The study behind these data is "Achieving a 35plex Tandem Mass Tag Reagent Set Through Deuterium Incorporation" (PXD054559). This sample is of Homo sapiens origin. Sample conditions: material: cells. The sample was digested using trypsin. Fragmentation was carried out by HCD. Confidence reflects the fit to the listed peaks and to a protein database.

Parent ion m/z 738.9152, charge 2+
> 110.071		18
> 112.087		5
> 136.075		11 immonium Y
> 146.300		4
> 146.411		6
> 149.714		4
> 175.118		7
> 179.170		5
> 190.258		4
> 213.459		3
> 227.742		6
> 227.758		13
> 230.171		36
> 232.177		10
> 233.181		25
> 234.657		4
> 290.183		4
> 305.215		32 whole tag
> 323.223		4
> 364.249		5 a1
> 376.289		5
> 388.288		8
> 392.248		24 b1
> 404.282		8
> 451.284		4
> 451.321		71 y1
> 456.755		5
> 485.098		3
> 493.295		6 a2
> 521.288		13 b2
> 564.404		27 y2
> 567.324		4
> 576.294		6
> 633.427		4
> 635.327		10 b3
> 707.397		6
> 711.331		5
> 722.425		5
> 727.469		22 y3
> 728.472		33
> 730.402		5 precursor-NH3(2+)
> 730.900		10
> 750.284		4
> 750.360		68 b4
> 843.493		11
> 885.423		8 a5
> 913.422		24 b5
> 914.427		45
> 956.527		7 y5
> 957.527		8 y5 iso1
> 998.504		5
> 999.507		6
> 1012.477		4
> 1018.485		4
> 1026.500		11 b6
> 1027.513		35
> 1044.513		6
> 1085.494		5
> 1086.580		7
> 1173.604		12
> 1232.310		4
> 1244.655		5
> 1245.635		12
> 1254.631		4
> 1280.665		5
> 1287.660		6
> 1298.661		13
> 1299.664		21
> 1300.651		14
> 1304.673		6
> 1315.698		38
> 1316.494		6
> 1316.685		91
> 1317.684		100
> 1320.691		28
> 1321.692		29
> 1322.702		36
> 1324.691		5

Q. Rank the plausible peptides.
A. [TMTpro]-SENDYLK[TMTpro] - 0.99

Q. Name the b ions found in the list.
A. b1, b2, b3, b4, b5 and b6.

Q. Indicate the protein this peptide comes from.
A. Microtubule cross-linking factor 1 (MTCL1, Q9Y4B5), residues 345 to 351; the same sequence is also encoded elsewhere (other genes: 1).

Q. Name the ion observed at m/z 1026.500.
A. The signal at m/z 1026.500 is annotated b6: the first 6 residues (SENDYL), charge 1+.